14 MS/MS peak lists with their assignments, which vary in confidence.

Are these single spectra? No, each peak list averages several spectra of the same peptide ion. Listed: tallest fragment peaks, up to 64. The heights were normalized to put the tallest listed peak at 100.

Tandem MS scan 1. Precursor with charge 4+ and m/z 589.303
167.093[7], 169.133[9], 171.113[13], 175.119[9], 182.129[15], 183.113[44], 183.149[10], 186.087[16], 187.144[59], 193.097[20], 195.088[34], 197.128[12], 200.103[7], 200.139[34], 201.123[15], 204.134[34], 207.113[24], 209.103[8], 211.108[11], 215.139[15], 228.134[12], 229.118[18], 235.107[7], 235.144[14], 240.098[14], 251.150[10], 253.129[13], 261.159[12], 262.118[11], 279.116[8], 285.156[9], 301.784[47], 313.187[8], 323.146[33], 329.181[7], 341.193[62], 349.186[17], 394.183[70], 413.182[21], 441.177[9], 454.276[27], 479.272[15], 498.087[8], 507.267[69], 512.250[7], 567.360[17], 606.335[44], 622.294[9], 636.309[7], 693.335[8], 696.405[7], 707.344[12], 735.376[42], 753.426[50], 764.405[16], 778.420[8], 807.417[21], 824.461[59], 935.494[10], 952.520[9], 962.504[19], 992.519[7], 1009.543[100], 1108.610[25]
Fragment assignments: 167.093 is a2, 186.087 is internal GQ, 195.088 is b2, 200.103 is internal QA, 201.123 is internal VE-CO, 204.134 is y2, 207.113 is internal AY-CO, 211.108 is internal VE-H2O, 229.118 is internal VE, 235.107 is internal AY, 251.150 is internal LH, 285.156 is internal VGQ, 313.187 is internal QAI, 323.146 is b3, 341.193 is y3, 394.183 is b4, 441.177 is internal YGGY, 454.276 is y4, 479.272 is a5, 507.267 is b5, 567.360 is y5, 606.335 is b6, 696.405 is y6, 735.376 is b7, 753.426 is y7, 824.461 is y8, 935.494 is y9-NH3, 952.520 is y9, 992.519 is y10-NH3, 1009.543 is y10, 1108.610 is y11
Putative peptide: GHQAIVEAYGGYVGQAGEILHGK - very strong
Mods: none | Elemental formula: C105H160N30O32 | Matched intensity: 61% | Bonds covered: 16 of 22

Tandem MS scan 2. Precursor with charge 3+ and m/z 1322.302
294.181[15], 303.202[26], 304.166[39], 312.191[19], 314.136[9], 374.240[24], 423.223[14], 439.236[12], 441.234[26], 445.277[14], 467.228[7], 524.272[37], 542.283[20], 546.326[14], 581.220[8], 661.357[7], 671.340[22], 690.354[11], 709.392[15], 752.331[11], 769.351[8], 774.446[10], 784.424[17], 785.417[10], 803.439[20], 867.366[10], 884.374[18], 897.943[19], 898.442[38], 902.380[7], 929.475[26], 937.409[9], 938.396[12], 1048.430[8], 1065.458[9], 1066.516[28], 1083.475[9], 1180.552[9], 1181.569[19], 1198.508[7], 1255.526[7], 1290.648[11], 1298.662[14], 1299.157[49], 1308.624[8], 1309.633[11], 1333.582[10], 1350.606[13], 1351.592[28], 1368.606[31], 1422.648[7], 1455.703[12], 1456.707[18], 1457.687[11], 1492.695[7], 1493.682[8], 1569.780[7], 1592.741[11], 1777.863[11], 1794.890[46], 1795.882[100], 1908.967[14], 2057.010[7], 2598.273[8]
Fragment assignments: 294.181 is internal PLT-H2O, 303.202 is y3, 304.166 is b3, 312.191 is internal PLT, 374.240 is y4, 439.236 is a4, 441.234 is internal PLTE, 445.277 is y5, 467.228 is b4, 542.283 is internal PLTET, 546.326 is y6, 709.392 is y7, 752.331 is b7-NH3, 769.351 is b7, 867.366 is b8-NH3, 884.374 is b8, 898.442 is y16 2+, 929.475 is y9, 937.409 is b9-H2O, 938.396 is b9-NH3, 1065.458 is b10-H2O, 1066.516 is y10, 1083.475 is b10, 1181.569 is y11, 1198.508 is b11, 1255.526 is b12, 1290.648 is y23-NH3 2+, 1299.157 is y23 2+, 1309.633 is y12, 1350.606 is b13-H2O, 1351.592 is b13-NH3, 1368.606 is b13, 1456.707 is y13, 1457.687 is y13 isotope, 1569.780 is y14, 1777.863 is y16-H2O, 1795.882 is y16, 1908.967 is y17
Putative peptide: FGVYSNTDAQDGIPLTETFLPELFQN(+0.98)HGYYTAAVGK - very strong
Mods: deamidation on N26 | Elemental formula: C182H262N42O58 | Matched intensity: 68% | Bonds covered: 21 of 35

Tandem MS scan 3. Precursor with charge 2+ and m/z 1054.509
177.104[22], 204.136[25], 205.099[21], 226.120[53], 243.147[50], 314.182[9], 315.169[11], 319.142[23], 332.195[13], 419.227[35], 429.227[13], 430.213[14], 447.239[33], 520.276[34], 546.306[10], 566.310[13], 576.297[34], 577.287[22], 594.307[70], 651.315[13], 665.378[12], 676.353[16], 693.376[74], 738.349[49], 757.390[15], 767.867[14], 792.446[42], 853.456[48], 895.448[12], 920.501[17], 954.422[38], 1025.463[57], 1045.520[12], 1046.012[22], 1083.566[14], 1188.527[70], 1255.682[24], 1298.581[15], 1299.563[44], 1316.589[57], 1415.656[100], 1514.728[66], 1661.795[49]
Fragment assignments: 177.104 is a2, 204.136 is y2, 205.099 is b2, 243.147 is internal NK, 314.182 is y3-H2O, 315.169 is y3-NH3, 319.142 is b3, 332.195 is y3, 419.227 is y4, 429.227 is b4-H2O, 430.213 is b4-NH3, 447.239 is b4, 520.276 is y5, 566.310 is a5, 576.297 is b5-H2O, 594.307 is b5, 651.315 is y6, 665.378 is a6, 676.353 is b6-NH3, 693.376 is b6, 738.349 is y7, 792.446 is b7, 895.448 is y16 2+, 920.501 is b8, 954.422 is y9, 1025.463 is y10, 1045.520 is prec-H2O 2+, 1046.012 is prec-NH3 2+, 1083.566 is b9, 1188.527 is y11, 1298.581 is y12-H2O, 1299.563 is y12-NH3, 1316.589 is y12, 1415.656 is y13, 1514.728 is y14, 1661.795 is y15
Putative peptide: GFNKFVVQYATDSMTSQGK - very strong
Mods: none | Elemental formula: C93H142N24O30S | Matched intensity: 87% | Bonds covered: 15 of 18

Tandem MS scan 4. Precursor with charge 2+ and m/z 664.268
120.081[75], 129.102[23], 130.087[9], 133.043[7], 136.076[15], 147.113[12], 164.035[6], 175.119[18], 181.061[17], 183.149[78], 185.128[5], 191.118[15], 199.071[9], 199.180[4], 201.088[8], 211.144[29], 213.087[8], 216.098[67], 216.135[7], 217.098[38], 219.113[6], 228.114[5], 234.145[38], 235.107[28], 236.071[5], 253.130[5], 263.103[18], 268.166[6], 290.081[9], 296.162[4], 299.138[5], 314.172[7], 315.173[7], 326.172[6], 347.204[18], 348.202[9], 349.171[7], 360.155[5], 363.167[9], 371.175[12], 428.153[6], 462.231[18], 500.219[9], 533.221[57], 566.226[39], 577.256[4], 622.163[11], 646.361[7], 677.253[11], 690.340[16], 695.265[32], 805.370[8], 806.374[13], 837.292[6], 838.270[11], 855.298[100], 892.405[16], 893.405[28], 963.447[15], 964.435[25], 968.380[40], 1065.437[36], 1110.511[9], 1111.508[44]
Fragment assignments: 120.081 is Imm-F, 129.102 is y1-H2O, 130.087 is y1-NH3, 133.043 is Imm-C(cam), 147.113 is y1, 183.149 is internal PL-CO, 211.144 is internal PL, 213.087 is internal DP, 216.135 is y2-H2O, 234.145 is y2, 235.107 is a2, 263.103 is b2, 290.081 is internal C(+57.02)E, 326.172 is internal DPL, 349.171 is y3, 360.155 is b3, 371.175 is internal PLC(+57.02), 428.153 is y7 2+, 500.219 is internal PLC(+57.02)E, 533.221 is y9 2+, 566.226 is y5, 677.253 is y6-H2O, 695.265 is y6, 837.292 is y7-H2O, 838.270 is y7-NH3, 855.298 is y7, 968.380 is y8, 1065.437 is y9
Putative peptide: FDPLC(+57.02)EGC(+57.02)DSK - very strong
Mods: carbamidomethylation on C5 and carbamidomethylation on C8 | Elemental formula: C54H82N14O21S2 | Matched intensity: 59% | Bonds covered: 8 of 10

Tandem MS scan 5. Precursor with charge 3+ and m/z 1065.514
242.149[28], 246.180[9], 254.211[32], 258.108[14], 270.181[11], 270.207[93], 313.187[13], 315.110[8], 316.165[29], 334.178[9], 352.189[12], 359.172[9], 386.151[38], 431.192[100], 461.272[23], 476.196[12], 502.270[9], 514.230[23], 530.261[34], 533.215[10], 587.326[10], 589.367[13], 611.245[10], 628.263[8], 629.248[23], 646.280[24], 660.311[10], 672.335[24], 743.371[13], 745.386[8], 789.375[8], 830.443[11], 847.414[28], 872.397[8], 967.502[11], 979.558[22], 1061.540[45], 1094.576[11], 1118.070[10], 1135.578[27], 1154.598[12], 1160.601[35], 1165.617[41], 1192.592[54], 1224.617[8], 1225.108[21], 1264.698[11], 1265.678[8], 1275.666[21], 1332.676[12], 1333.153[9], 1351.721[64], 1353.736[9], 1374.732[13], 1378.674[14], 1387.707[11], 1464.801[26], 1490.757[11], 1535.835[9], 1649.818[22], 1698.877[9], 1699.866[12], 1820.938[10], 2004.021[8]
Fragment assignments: 242.149 is internal VAA, 246.180 is y2, 313.187 is internal VAAA, 315.110 is b3, 316.165 is internal PAF, 386.151 is b4, 431.192 is internal PAFD, 461.272 is y5, 476.196 is internal C(+57.02)PAF, 530.261 is internal PAFDV, 533.215 is b5, 589.367 is y6, 979.558 is y9, 1094.576 is y10, 1118.070 is y21 2+, 1165.617 is y11, 1224.617 is y24 2+, 1225.108 is y24 2+ isotope, 1264.698 is y12, 1351.721 is y13, 1464.801 is y14, 1535.835 is y15, 1698.877 is y16, 1699.866 is y16 isotope, 2004.021 is y19
Putative peptide: GC(+57.02)PAFDVAAAC(+57.02)AGFTYALSVADQYVKSGAVK - very strong
Mods: carbamidomethylation on C2 and carbamidomethylation on C11 | Elemental formula: C142H216N36O44S2 | Matched intensity: 44% | Bonds covered: 17 of 30

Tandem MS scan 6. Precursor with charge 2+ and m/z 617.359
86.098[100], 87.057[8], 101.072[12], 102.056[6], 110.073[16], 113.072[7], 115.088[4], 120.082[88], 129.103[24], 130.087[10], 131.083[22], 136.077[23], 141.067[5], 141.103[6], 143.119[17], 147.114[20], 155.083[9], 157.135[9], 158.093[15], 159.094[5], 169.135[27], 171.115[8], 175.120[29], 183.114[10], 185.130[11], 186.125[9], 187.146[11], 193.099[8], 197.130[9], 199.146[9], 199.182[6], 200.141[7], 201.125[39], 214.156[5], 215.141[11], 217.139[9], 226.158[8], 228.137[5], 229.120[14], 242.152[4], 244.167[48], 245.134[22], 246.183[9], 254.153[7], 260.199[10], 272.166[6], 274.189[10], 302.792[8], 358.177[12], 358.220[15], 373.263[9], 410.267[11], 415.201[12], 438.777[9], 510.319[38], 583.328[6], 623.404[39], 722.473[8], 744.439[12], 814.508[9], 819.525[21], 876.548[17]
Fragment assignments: 86.098 is Imm-L/I, 110.073 is Imm-H, 120.082 is Imm-F, 155.083 is internal GP, 158.093 is y1-NH3, 169.135 is internal PV-CO, 175.120 is y1, 183.114 is a2, 193.099 is b2-H2O, 197.130 is internal PV, 199.146 is internal VV, 254.153 is internal GPV, 274.189 is y2, 358.177 is b3, 410.267 is y7 2+, 415.201 is b4, 438.777 is y8 2+, 510.319 is y4, 623.404 is y5, 722.473 is y6, 819.525 is y7, 876.548 is y8
Putative peptide: E(-18.01)VFGPVLHVVR - very strong
Mods: cyclisation to pyroglutamate on E1 | Elemental formula: C59H92N16O13 | Matched intensity: 51% | Bonds covered: 7 of 10

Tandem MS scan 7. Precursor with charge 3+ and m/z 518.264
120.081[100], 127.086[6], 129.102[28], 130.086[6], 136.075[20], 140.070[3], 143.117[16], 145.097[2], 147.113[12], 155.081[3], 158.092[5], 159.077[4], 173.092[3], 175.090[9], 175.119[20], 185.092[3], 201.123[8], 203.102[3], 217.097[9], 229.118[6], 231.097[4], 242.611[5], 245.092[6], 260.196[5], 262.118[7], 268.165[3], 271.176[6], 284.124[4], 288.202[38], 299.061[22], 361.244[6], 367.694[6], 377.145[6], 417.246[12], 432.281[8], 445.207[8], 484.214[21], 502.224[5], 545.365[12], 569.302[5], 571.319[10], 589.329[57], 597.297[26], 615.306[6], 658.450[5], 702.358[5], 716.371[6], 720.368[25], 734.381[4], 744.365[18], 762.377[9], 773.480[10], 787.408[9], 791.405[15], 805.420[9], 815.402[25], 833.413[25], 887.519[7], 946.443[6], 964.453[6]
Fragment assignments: 120.081 is Imm-F, 145.097 is internal AT-CO, 155.081 is internal AT-H2O, 158.092 is y1-NH3, 173.092 is internal AT, 175.119 is y1, 203.102 is a2, 231.097 is b2, 242.611 is b4-H2O 2+, 271.176 is y2-NH3, 288.202 is y2, 417.246 is y3, 484.214 is b4-H2O, 502.224 is b4, 571.319 is y5-H2O, 589.329 is y5, 597.297 is b5-H2O, 615.306 is b5, 702.358 is y6-H2O, 720.368 is y6, 734.381 is a6, 744.365 is b6-H2O, 762.377 is b6, 791.405 is y7, 805.420 is a7, 815.402 is b7-H2O, 833.413 is b7, 946.443 is b8-H2O, 964.453 is b8
Putative peptide: ETDRLFAMATELR - very strong
Mods: none | Elemental formula: C66H109N19O22S | Matched intensity: 64% | Bonds covered: 9 of 12

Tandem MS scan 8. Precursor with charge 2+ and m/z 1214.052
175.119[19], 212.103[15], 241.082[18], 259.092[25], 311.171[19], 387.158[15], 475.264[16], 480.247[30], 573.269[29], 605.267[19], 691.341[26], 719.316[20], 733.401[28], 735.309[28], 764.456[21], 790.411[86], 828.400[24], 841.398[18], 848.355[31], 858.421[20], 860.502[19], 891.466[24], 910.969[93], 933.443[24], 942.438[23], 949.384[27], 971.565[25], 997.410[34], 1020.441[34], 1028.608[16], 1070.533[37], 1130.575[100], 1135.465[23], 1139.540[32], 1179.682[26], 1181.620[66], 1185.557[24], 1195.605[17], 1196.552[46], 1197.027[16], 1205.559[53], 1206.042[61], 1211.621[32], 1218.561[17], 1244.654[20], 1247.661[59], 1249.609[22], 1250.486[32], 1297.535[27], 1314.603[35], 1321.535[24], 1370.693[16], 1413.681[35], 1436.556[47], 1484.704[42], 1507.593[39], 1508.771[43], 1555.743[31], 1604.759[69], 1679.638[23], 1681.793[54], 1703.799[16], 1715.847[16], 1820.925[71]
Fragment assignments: 175.119 is y1, 475.264 is y4, 691.341 is y6, 828.400 is y7, 933.443 is y16 2+, 942.438 is y8, 997.410 is b9-NH3, 1070.533 is y9, 1185.557 is y10, 1314.603 is y11, 1413.681 is y12, 1484.704 is y13, 1555.743 is y14
Putative peptide: FNQGDYFAAVEDKNHSENVSR - very strong
Mods: none | Elemental formula: C104H151N31O37 | Matched intensity: 18% | Bonds covered: 12 of 20

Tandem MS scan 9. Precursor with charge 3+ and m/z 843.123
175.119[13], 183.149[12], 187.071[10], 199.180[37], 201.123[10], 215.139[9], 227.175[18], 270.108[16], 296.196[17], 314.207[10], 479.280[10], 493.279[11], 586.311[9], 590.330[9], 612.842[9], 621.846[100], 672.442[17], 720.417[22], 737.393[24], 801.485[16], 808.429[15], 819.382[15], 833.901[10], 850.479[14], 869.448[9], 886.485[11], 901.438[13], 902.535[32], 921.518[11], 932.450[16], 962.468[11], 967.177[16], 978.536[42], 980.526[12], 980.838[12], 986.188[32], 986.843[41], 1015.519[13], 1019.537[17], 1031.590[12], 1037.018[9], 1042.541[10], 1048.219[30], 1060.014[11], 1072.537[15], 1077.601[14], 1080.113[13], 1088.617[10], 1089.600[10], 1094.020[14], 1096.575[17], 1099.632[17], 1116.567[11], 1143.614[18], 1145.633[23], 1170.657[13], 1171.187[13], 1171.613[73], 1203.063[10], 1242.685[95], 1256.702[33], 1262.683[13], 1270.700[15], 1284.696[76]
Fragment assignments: 187.071 is b2, 586.311 is b11 2+, 886.485 is y8-NH3, 1015.519 is b9, 1072.537 is b10, 1089.600 is y9, 1143.614 is a11, 1171.613 is b11, 1256.702 is a12, 1284.696 is b12
Putative peptide: GEPLSFRLDGVIPGWTEGLKN(+0.98)IK - weak / GEPLSFR(+0.98)LDGVIPGWTEGLKNIK - weak
These differ only in where the modification sits.

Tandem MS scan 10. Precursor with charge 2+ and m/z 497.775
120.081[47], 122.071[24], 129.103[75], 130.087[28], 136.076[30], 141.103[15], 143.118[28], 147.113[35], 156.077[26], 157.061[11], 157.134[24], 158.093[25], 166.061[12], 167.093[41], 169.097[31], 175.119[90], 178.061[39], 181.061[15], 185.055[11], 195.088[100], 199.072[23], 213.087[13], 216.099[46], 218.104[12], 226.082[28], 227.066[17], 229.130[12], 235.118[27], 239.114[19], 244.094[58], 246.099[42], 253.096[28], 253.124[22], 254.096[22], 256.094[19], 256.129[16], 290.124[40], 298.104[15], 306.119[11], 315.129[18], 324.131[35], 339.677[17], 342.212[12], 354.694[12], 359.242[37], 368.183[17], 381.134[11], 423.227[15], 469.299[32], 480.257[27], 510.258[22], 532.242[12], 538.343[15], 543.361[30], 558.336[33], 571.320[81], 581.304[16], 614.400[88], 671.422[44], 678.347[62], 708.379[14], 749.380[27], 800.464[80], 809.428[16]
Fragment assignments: 158.093 is y1-NH3, 167.093 is a2, 175.119 is y1, 195.088 is b2, 306.119 is b3-H2O, 324.131 is b3, 342.212 is y3-NH3, 359.242 is y3, 558.336 is y5, 671.422 is y6, 800.464 is y7
Putative peptide: GHELAQALR - very strong
Mods: none | Elemental formula: C42H71N15O13 | Matched intensity: 26% | Bonds covered: 5 of 8

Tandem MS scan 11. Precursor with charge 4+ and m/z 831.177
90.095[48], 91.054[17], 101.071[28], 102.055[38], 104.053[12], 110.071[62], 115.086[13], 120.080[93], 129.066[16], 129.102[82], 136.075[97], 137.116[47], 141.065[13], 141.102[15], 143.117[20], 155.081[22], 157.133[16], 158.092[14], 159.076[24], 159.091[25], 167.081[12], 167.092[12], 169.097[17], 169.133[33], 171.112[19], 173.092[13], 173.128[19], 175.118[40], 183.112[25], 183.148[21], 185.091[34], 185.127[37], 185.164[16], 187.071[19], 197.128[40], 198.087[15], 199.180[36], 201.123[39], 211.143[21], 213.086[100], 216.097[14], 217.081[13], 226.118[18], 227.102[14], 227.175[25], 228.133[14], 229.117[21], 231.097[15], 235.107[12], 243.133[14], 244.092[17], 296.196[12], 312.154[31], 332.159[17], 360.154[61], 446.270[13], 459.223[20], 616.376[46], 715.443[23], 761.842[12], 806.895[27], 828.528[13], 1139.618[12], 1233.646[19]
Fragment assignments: 102.055 is a1, 120.080 is Imm-F, 136.075 is Imm-Y, 158.092 is y1-NH3, 175.118 is y1, 201.123 is a2, 229.117 is b2, 296.196 is internal PVV, 446.270 is y4, 616.376 is y6, 715.443 is y7, 828.528 is y8
Putative peptide: EVKELTERN(+0.98)GFAGYPVVTEEN(+0.98)ELVGIITGR - strong
Mods: deamidation on N9 and deamidation on N21 | Elemental formula: C146H233N37O51 | Matched intensity: 26% | Bonds covered: 6 of 29

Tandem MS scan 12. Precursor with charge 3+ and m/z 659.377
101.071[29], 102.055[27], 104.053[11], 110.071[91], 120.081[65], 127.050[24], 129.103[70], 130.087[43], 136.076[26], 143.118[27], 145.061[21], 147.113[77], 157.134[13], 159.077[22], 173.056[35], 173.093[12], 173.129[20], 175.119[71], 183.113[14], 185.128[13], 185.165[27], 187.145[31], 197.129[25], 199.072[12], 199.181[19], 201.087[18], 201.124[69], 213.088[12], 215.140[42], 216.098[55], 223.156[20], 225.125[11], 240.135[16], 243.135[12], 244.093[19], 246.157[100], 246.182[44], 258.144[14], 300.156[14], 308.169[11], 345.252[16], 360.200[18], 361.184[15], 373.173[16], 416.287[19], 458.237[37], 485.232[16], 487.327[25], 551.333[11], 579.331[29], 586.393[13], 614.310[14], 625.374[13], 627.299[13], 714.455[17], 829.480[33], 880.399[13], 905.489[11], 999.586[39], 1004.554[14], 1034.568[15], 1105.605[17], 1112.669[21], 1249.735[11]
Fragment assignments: 101.071 is Imm-Q, 110.071 is Imm-H, 129.103 is y1-H2O, 130.087 is y1-NH3, 145.061 is a2, 147.113 is y1, 173.056 is b2, 173.129 is y3 2+, 244.093 is internal N(+0.98)GA, 246.182 is y2, 258.144 is a3, 308.169 is internal HLG, 345.252 is y3, 373.173 is b4, 416.287 is y4, 487.327 is y5, 586.393 is y6, 614.310 is b6, 625.374 is y13 2+, 714.455 is y8, 829.480 is y9, 999.586 is y11, 1034.568 is b10, 1112.669 is y12, 1249.735 is y13
Putative peptide: GDISQLLHLGLN(+0.98)GAVAAVVK - very strong
Mods: deamidation on N12 | Elemental formula: C88H150N24O27 | Matched intensity: 42% | Bonds covered: 15 of 19

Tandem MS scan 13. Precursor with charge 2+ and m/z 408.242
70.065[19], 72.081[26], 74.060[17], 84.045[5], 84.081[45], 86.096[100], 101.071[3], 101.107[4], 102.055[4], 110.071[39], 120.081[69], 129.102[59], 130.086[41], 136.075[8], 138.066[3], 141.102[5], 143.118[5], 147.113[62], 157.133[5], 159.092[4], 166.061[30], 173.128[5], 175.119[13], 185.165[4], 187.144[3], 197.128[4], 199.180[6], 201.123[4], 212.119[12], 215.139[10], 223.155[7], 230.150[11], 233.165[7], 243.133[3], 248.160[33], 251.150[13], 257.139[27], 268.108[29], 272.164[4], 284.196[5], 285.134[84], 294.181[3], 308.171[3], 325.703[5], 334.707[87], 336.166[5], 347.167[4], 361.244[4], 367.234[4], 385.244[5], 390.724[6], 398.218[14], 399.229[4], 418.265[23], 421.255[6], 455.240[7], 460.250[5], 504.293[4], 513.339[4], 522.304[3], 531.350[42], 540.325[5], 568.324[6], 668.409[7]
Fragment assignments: 74.060 is Imm-T, 84.081 is Imm-K-NH3, 86.096 is Imm-L/I, 101.107 is Imm-K, 110.071 is Imm-H, 120.081 is Imm-F, 129.102 is y1-H2O, 130.086 is y1-NH3, 147.113 is y1, 187.144 is internal LT-CO, 197.128 is internal LT-H2O, 201.123 is y4-NH3 2+, 215.139 is internal LT, 223.155 is internal HL-CO, 230.150 is y2-H2O, 248.160 is y2, 251.150 is internal HL, 257.139 is a2, 272.164 is internal GLT, 284.196 is internal LGL, 285.134 is b2, 308.171 is internal HLG, 325.703 is y6-H2O 2+, 334.707 is y6 2+, 361.244 is y3, 385.244 is internal LGLT, 398.218 is b3, 418.265 is y4, 421.255 is internal HLGL, 455.240 is b4, 513.339 is y5-H2O, 531.350 is y5, 540.325 is a5, 568.324 is b5, 668.409 is y6
Putative peptide: FHLGLTK - very strong
Mods: none | Elemental formula: C39H62N10O9 | Matched intensity: 79% | Bonds covered: 6 of 6

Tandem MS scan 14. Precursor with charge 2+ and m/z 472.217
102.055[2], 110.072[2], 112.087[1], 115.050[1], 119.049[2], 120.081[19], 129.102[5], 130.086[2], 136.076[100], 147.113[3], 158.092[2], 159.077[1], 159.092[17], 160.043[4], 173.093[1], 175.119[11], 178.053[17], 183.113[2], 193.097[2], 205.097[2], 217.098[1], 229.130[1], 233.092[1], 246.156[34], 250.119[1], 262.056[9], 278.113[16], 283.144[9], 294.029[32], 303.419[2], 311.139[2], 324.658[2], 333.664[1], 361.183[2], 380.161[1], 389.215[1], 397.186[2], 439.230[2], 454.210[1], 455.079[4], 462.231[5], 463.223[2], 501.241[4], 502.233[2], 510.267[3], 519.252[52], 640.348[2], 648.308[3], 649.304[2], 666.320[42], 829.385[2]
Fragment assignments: 112.087 is Imm-R-NH3, 115.050 is b2, 120.081 is Imm-F, 136.076 is Imm-Y, 158.092 is y1-NH3, 159.077 is internal GT, 175.119 is y1, 205.097 is internal FG, 229.130 is y2-NH3, 246.156 is y2, 250.119 is a3, 278.113 is b3, 283.144 is internal YF-CO, 311.139 is internal YF, 324.658 is y6-H2O 2+, 333.664 is y6 2+, 361.183 is y3, 462.231 is y4, 501.241 is y5-H2O, 519.252 is y5, 648.308 is y6-H2O, 649.304 is y6-H2O isotope, 666.320 is y6, 829.385 is y7
Putative peptide: GGYFGTDAR - very strong
Mods: none | Elemental formula: C41H58N12O14 | Matched intensity: 72% | Bonds covered: 7 of 8

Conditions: The analysed material came from Escherichia coli. Fragmentation: HCD.